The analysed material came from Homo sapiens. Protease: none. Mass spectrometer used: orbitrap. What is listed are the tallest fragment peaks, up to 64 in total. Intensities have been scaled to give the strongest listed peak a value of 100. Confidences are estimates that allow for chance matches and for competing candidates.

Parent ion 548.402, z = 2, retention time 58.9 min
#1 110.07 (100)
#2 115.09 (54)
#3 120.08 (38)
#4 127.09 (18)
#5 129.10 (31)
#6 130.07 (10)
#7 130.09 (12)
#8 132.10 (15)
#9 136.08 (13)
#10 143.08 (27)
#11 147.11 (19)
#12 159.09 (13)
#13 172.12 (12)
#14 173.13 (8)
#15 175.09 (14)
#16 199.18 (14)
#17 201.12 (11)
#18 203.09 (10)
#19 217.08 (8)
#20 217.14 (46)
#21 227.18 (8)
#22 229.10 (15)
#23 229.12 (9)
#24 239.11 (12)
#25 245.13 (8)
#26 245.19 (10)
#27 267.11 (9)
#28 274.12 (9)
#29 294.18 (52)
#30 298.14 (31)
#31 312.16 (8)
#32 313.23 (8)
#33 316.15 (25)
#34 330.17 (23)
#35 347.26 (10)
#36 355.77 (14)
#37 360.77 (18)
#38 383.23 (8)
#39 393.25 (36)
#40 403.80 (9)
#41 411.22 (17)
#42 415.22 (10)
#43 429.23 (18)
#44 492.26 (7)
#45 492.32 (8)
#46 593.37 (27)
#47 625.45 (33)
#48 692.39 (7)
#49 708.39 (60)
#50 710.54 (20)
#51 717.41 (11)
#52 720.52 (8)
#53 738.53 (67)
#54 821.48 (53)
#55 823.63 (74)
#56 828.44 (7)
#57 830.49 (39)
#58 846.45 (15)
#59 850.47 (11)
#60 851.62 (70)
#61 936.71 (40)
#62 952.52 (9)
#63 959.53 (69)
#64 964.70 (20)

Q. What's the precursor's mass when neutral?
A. 1094.789 Da, found by subtracting 1.00728 from the m/z and multiplying the difference by 2.

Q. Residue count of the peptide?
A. 9 residues in total.

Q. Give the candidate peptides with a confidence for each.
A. KRLVKILLL
Probability correct: 99%
Next best: none

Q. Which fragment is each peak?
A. 132.10 y1+, 245.19 y2+, 625.45 b5+, 313.23 b5++, 738.53 b6+, 851.62 b7+, 964.70 b8+, 227.18 y2-H2O+, 720.52 b6-H2O+, 360.77 b6-H2O++, 710.54 a6+, 823.63 a7+, 936.71 a8+
Probably mixed in: AAMLDTVVFK, charge 2, m/z 547.80; its peaks: 143.08 b2+, 147.11 y1+, 274.12 b3+, 294.18 y2+, 393.25 y3+, 492.32 y4+, 593.37 y5+, 708.39 y6+, 821.48 y7+, 952.52 y8+